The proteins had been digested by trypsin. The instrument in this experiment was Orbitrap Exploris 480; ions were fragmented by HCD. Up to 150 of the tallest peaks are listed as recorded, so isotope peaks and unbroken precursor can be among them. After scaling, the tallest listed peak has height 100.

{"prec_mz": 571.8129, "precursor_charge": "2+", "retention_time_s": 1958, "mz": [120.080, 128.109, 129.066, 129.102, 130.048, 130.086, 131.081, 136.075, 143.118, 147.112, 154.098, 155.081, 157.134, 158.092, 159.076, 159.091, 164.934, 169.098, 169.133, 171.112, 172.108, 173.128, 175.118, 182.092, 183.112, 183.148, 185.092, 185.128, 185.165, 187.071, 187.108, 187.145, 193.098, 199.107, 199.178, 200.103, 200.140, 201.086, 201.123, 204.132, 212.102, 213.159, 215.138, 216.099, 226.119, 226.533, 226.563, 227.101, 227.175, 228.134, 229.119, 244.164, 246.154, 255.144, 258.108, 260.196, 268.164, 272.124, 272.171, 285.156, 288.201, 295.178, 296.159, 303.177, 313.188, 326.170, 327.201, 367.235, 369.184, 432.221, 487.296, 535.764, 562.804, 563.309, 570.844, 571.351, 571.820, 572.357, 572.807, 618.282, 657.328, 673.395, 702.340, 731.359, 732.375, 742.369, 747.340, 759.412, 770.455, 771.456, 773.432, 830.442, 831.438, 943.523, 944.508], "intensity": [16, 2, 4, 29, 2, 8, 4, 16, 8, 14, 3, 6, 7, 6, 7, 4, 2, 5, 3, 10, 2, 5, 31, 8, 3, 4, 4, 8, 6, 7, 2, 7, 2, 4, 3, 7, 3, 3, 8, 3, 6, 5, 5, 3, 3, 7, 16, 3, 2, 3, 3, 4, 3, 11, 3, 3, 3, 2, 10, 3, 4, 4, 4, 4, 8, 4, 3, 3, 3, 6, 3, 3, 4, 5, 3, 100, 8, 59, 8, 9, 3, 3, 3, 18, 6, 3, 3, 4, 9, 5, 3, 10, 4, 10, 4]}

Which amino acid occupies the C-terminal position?
Arginine, R.

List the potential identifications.
QALVLADEQR
ID confidence: 99%
Runners-up: nothing close

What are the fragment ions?
175.12 y1, 731.36 y6, 830.44 y7, 943.52 y8, 618.28 y5, 313.19 b3, 182.09 b2-18, 200.10 b2, 432.22 y3, 158.09 y1-17, 563.31 parent-18(2+) 13C, 831.44 y7 13C, 562.80 parent-18(2+), 303.18 y2, 296.16 b3-17, 295.18 b3-18, 172.11 a2

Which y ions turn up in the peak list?
y1, y2, y3, y5, y6, y7 and y8.

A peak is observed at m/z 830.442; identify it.
Assignment for m/z 830.442: y7, i.e. the last 7 residues (VLADEQR), charge 1+.